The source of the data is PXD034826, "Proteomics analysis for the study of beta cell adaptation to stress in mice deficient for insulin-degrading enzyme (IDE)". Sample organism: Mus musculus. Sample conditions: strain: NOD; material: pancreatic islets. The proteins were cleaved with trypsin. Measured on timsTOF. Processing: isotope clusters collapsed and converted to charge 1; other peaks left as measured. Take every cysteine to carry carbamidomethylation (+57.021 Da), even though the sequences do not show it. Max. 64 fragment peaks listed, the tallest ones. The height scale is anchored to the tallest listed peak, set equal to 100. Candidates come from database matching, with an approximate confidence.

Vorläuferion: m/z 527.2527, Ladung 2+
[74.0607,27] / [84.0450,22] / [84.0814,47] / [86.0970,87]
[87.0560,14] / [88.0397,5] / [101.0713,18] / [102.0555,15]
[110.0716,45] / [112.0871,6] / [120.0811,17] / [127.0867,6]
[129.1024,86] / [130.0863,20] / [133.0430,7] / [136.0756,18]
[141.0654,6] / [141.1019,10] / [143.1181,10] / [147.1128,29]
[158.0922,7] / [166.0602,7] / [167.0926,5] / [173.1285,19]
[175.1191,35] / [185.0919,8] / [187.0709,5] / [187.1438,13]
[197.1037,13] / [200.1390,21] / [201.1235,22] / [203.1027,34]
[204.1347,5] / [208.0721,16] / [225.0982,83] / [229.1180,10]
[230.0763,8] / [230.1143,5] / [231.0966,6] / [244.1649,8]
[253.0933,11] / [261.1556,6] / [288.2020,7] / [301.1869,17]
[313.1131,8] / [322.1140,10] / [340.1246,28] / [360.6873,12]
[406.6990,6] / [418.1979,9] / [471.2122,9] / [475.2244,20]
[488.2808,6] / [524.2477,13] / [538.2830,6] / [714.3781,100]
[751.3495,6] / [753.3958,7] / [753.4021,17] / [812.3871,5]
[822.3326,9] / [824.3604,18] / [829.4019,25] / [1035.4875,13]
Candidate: SHDPEEAIR
Assignment confidence: 0.99
Alternative assignments: nothing close
Molecular formula: C43H68N14O17 | Calculated monoisotopic mass: 1052.4887 Da | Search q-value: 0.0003 | Measured neutral mass: 1052.491 Da
What each peak is: 175.12: y1 +R | 288.20: y2 +I | 488.28: y4 +EA | 714.38: y6 +PE | 829.40: y7 +D | 225.10: b2 +SH | 340.12: b3 +D | 158.09: y1-NH3 | 812.39: y7-NH3 | 475.22: y8-NH3^2 | 322.11: b3-H2O | 197.10: a2 | 84.05: imm(E-H2O) | 86.10: imm(L/I) | 88.04: imm(D) | 102.06: imm(E) | 110.07: imm(H) | 112.09: imm(R-NH3)